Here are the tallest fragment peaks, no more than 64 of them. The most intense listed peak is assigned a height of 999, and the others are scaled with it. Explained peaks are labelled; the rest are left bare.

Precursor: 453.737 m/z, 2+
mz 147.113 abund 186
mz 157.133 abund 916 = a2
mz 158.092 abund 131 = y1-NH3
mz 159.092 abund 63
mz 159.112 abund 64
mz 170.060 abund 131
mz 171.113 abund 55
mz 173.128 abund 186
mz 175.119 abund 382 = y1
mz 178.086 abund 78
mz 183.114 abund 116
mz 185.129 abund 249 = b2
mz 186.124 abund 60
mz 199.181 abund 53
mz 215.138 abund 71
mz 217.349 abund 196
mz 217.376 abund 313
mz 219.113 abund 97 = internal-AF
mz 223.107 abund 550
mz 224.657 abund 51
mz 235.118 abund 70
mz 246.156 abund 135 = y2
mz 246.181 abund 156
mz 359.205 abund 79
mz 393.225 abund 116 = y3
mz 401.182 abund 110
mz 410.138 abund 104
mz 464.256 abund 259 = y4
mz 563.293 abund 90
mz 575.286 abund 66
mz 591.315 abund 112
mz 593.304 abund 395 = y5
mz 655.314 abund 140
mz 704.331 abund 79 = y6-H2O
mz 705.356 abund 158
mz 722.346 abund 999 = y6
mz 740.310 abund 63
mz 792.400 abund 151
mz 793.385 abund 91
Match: AIEEAFAR (99%)
Modifications: none | Chemical formula: C40H63N11O13 | Monoisotopic mass: 905.4607 Da | Intensity explained: 51% | Protein: Kinesin-like protein KIFC3 (KIFC3, Q9BVG8) | Position in protein: 342-349 | Organism: Homo sapiens | Precursor neutral mass: 905.459 Da | Residues the ladder does not order: A1-I2

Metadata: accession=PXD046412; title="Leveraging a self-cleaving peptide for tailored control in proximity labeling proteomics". Organism of origin: Homo sapiens. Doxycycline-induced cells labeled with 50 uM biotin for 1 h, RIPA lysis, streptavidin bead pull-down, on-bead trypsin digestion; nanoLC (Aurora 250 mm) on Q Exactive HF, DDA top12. Sample conditions: material: cells; extract: streptavidin pull-down of biotinylated proteins. The proteins had been digested by trypsin. Note that the instrument was Q Exactive HF. Fragments with a clear isotope pattern were recalculated as singly charged ions.